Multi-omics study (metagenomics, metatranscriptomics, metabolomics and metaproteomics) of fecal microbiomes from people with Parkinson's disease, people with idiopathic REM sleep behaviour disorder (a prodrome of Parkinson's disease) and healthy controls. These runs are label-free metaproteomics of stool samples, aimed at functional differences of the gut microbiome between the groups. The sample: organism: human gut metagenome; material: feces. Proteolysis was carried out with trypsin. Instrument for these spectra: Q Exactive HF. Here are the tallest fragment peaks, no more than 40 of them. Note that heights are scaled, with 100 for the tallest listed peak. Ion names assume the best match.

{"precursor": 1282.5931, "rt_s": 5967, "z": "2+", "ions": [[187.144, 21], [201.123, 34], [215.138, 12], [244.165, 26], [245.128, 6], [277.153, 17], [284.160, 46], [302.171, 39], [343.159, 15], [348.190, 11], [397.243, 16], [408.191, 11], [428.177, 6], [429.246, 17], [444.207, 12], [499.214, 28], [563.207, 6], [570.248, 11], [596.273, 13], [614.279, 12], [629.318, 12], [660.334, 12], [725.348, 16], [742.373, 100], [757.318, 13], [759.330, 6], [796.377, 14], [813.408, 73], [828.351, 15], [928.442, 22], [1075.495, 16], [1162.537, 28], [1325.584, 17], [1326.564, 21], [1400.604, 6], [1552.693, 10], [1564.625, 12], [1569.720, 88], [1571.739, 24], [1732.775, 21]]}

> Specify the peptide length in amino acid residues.
Residue count: 24.

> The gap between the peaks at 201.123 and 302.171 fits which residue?
Gap of 101.048 observed, consistent with residue mass 101.048 for threonine (T).

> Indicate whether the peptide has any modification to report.
Modifications to report: none.

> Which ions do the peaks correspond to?
TI-CO internal (187.144), b2 (201.123), TI internal (215.138), y2 (244.165), PF internal (245.128), b3-H2O (284.160), b3 (302.171), IGGD internal (343.159), b4-H2O (397.243), YPF internal (408.191), PSEN internal (428.177), y4 (429.246), PSENA internal (499.214), y7-NH3 (725.348), y7 (742.373), PFYSFD internal (757.318), y8-NH3 (796.377), y8 (813.408), y9 (928.442), y10 (1075.495), y11 (1162.537), y12 (1325.584), y14-NH3 (1552.693), y14 (1569.720), y15 (1732.775)

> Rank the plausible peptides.
TVTIGGDSTYPFYSFDAPSENAPK
How sure: 0.99

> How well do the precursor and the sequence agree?
Since the calculated m/z is 1282.5950, the error works out to -1.5 ppm.